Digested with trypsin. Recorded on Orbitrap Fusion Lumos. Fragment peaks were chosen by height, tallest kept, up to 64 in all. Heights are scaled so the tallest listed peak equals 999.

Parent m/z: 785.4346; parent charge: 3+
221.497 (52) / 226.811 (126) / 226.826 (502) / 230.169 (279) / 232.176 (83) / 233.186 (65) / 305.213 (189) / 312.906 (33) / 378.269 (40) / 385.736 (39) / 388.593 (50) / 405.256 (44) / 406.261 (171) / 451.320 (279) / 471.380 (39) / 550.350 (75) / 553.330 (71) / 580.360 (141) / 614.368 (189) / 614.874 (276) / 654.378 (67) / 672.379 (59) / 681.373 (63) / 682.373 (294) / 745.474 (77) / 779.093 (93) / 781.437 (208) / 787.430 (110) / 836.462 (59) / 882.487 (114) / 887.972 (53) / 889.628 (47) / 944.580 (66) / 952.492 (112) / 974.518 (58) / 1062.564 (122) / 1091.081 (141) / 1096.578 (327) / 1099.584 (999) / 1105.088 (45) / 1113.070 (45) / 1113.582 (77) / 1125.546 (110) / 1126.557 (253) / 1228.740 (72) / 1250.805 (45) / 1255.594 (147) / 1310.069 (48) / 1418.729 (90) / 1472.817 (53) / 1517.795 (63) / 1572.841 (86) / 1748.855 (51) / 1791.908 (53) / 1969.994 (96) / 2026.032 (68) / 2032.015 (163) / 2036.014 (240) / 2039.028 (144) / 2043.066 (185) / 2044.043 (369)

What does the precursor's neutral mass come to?
Applying (m/z − 1.00728) × 3 yields 2353.282 Da.

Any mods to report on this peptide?
Yes: a TMTpro tag on the N-terminus, a TMTpro tag on K10 and a TMTpro tag on K12.

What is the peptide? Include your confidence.
[TMTpro]-TFEVTEDESK[TMTpro]EK[TMTpro]
Probability correct: 99%

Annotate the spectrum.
{"451.320": "y1", "580.360": "y2", "550.350": "y4^2+", "1228.740": "y5", "614.874": "y5^2+", "672.379": "y6^2+", "1472.817": "y7", "787.430": "y8^2+", "406.261": "b1", "553.330": "b2", "682.373": "b3", "781.437": "b4", "882.487": "b5", "1126.557": "b7", "1255.594": "b8", "887.972": "b10^2+", "952.492": "b11^2+", "378.269": "a1", "654.378": "a3", "305.213": "cleaved tag"}

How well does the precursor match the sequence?
The calculated m/z comes out at 785.4351, for an error of -0.6 ppm.

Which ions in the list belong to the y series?
y1, y2, y4, y5, y6, y7 and y8.

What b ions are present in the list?
b1, b2, b3, b4, b5, b7, b8, b10 and b11.

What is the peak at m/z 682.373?
m/z 682.373 corresponds to b3, i.e. the first 3 residues (TFE), charge 1+.